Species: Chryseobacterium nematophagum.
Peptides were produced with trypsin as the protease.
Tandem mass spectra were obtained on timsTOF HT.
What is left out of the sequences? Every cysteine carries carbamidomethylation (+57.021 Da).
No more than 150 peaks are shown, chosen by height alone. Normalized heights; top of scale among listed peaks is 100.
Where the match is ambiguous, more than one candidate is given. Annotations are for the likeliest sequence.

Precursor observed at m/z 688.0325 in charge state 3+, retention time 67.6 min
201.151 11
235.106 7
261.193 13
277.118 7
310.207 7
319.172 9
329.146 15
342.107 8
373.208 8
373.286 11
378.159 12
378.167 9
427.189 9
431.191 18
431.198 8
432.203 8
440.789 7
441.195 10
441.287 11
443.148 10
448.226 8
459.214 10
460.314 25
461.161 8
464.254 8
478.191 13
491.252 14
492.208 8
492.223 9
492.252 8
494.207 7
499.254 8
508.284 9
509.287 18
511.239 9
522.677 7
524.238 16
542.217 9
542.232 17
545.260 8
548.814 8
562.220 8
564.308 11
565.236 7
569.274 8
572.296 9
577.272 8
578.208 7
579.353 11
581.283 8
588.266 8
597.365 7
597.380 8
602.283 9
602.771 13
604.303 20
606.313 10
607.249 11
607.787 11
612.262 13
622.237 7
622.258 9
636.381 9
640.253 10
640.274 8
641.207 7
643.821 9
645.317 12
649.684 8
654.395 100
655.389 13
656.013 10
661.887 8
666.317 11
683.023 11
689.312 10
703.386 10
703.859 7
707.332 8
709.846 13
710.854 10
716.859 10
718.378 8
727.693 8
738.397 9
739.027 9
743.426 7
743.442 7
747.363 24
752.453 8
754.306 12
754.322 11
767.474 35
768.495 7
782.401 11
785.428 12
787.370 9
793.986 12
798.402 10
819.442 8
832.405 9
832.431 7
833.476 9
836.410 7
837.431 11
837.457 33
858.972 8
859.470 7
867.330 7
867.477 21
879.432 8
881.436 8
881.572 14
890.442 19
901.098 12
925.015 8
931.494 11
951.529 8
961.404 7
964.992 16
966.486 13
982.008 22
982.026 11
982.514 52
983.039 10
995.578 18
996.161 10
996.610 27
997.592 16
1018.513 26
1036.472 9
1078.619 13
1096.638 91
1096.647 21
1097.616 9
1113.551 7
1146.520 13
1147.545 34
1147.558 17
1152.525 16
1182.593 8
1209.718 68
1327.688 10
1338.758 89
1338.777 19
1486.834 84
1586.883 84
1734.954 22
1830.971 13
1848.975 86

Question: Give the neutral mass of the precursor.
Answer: Take the m/z, subtract 1.00728, multiply what remains by 3, and you get 2061.076 Da.

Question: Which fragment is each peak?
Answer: y3 +LIK at 373.286, y4 +S at 460.314, y5 +H at 597.365, y6 +G at 654.395, y7 +L at 767.474, y8²⁺ +L at 440.789, y9 +D at 995.578, y10 +T at 1096.638, y10²⁺ at 548.814, y11 +I at 1209.718, y12 +E at 1338.758, y13²⁺ +F at 743.426, y14 +T at 1586.883, y15²⁺ +F at 867.477, y16 +D at 1848.975, y17²⁺ +N at 982.008, b3 +VND at 329.146, b5 +FT at 577.272, y5-H2O at 579.353, y6-H2O at 636.381, y10-H2O at 1078.619, y14-NH3²⁺ at 785.428, y15-NH3²⁺ at 858.972, y16-H2O at 1830.971, b15-H2O²⁺ at 836.410, internal TFE at 378.167, internal NDFT at 478.191, internal TFEI at 491.252, internal TFEI M+1 at 492.252, y15-NH3²⁺ M+1 at 859.470

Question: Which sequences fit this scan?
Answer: {"VNDFTFEITDLLGHSLIK": 0.99}
Likely interfering peptide: NIESVEVIDGSGR, 2+, precursor 687.84. Ions: y3 at 319.172, y6 at 604.303, y10 at 1018.513, y11 at 1147.558